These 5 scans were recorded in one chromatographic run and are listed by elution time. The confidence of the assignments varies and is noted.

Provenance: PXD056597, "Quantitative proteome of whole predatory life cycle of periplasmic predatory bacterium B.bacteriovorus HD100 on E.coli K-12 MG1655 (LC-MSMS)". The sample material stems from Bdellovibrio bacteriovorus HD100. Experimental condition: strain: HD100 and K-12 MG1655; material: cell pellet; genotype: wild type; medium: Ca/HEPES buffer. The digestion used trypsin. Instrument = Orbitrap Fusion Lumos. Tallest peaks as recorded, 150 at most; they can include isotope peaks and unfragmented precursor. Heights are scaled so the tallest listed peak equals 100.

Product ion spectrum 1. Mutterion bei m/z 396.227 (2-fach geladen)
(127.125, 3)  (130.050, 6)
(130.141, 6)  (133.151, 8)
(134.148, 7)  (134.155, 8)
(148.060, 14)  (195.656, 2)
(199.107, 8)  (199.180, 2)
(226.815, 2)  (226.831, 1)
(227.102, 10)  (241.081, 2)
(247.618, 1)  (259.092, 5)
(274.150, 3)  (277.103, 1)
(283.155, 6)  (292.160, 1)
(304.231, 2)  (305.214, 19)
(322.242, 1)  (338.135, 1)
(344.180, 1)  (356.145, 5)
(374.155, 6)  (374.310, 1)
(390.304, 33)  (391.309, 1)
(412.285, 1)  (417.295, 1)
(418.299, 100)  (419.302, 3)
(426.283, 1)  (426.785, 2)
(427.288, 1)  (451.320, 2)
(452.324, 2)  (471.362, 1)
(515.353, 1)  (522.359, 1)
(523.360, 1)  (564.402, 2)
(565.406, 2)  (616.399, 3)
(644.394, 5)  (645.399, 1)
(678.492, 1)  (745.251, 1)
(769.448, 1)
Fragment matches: none made
Best match: unknown
Precursor neutral mass: 790.439 Da

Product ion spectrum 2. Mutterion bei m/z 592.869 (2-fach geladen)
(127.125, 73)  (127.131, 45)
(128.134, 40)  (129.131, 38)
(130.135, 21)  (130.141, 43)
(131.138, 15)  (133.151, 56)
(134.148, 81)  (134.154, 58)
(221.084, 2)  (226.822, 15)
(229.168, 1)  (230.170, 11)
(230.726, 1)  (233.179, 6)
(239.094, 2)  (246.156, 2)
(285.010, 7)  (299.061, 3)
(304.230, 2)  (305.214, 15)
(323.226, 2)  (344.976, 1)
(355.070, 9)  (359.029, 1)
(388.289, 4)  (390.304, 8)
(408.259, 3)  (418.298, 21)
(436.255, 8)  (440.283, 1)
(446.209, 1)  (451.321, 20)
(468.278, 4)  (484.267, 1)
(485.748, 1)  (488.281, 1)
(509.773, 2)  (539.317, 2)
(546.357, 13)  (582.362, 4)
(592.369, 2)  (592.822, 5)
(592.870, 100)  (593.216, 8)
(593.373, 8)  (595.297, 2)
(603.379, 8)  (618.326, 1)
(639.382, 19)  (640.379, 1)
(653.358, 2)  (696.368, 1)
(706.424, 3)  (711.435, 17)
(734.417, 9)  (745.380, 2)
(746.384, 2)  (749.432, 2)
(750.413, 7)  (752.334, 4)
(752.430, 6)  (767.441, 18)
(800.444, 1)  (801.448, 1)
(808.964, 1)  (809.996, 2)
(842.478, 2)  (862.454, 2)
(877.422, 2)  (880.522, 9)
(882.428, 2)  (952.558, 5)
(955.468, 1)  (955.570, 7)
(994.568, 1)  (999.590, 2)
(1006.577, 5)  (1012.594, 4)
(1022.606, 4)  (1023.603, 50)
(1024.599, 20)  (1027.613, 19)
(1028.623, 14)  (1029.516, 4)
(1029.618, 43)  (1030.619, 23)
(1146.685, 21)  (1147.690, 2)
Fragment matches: none made
Best match: unidentified
Precursor neutral mass: 1183.723 Da

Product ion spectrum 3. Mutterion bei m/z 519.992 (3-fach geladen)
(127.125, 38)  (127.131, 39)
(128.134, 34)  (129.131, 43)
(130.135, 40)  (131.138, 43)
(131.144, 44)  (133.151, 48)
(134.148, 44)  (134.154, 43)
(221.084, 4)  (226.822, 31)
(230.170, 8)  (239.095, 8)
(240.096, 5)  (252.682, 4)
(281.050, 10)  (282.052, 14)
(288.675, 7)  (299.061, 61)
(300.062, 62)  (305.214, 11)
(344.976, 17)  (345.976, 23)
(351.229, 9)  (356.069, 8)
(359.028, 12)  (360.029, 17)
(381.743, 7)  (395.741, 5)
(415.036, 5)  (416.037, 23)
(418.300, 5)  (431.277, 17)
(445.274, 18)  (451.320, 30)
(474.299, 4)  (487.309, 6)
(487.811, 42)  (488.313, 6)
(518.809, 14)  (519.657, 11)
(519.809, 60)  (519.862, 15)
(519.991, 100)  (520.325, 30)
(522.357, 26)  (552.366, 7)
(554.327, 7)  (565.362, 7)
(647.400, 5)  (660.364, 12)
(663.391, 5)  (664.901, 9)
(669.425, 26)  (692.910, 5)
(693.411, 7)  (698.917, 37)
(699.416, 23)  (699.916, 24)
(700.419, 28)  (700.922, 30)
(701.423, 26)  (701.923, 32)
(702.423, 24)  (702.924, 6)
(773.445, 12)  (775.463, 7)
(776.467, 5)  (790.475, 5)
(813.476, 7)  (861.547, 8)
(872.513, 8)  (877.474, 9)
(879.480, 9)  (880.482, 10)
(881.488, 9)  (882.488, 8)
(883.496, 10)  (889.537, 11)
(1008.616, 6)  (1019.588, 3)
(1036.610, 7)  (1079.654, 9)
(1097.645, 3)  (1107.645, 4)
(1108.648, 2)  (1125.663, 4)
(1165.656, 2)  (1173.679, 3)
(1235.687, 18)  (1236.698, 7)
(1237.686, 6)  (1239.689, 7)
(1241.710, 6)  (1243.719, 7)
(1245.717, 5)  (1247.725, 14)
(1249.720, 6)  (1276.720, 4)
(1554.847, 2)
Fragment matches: {"451.320": "y1 +K(tmtpro)", "522.357": "y2 +A", "669.425": "y3 +F", "1097.645": "y7", "288.675": "b2(2+) +(tmtpro)-RD", "790.475": "b4 +TL", "395.741": "b4(2+)", "889.537": "b5 +V", "445.274": "b5(2+)", "1036.610": "b6 +F", "1107.645": "b7 +A", "554.327": "b7(2+)", "660.364": "b3-NH3", "773.445": "b4-NH3", "872.513": "b5-NH3", "1019.588": "b6-NH3", "861.547": "a5", "1008.616": "a6", "1079.654": "a7", "519.991": "prec(3+)", "305.214": "tag ion", "127.125": "reporter ion", "127.131": "reporter ion", "128.134": "reporter ion", "129.131": "reporter ion", "130.135": "reporter ion", "131.138": "reporter ion", "131.144": "reporter ion", "133.151": "reporter ion", "134.148": "reporter ion", "134.154": "reporter ion", "520.325": "prec(3+) iso1", "1108.648": "b7 iso1"}
Best match: (tmtpro)-RDTLVFAK(tmtpro) (85%); or something else (15%)
Modified residues: a TMTpro tag on the N-terminus and a TMTpro tag on K8
Precursor neutral mass: 1556.954 Da

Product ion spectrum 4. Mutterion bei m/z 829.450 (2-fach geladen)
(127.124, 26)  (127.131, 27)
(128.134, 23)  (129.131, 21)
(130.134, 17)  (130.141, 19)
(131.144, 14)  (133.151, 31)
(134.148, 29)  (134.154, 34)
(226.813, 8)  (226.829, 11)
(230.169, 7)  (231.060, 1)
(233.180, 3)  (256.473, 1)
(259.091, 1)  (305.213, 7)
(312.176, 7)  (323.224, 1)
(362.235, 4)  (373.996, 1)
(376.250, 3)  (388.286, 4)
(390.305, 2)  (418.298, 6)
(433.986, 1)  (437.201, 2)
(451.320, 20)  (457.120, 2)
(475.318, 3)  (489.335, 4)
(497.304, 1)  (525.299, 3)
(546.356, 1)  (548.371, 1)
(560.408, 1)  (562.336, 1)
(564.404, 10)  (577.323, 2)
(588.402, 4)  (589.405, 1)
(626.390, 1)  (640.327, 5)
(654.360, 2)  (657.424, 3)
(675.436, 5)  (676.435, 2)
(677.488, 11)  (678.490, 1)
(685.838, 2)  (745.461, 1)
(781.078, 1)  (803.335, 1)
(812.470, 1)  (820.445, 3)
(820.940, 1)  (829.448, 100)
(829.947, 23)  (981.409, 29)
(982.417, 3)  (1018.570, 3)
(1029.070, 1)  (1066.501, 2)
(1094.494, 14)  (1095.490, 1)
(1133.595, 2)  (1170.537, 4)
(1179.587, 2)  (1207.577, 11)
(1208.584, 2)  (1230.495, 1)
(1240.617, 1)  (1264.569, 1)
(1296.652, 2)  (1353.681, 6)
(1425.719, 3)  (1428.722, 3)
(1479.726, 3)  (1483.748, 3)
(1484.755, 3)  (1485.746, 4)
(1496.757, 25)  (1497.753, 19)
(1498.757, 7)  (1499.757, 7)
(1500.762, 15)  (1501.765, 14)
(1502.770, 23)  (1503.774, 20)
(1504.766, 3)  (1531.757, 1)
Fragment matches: none made
Best match: unknown
Precursor neutral mass: 1656.885 Da

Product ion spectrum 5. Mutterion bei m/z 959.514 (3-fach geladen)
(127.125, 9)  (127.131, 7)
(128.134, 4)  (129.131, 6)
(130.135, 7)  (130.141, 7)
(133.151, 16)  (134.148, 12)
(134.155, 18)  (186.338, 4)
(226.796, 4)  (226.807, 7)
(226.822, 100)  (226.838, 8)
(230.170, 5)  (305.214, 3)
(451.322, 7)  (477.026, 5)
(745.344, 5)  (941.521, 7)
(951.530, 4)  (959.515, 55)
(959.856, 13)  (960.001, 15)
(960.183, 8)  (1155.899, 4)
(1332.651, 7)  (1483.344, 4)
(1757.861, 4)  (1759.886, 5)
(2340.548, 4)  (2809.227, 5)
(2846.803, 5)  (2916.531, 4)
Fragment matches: none made
Best match: no confident match
Precursor neutral mass: 2875.520 Da